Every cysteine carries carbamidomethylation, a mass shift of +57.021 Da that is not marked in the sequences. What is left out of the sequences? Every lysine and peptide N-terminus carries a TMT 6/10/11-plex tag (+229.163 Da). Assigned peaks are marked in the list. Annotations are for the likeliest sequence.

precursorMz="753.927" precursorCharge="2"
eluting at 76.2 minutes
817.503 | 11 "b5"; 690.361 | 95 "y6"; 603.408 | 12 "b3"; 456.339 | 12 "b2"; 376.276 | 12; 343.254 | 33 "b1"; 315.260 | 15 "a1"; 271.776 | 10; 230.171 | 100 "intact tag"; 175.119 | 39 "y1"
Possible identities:
- IIFVDPSMTVR - 99%
PTMs: only the fixed ones; Monoisotopic mass: 1505.8479 Da; Cleavages seen: 5 of 10; Taxon: Danio rerio; Observed mass: 1505.839 Da; Residues whose order the peaks leave open: V4-D5, P6-V10

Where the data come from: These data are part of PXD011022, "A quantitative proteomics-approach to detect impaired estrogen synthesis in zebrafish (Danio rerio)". Source organism: Danio rerio. Sample details: material: testis; time: 21 days exposure. The peptides come from proteins digested with trypsin. Spectra from Q Exactive.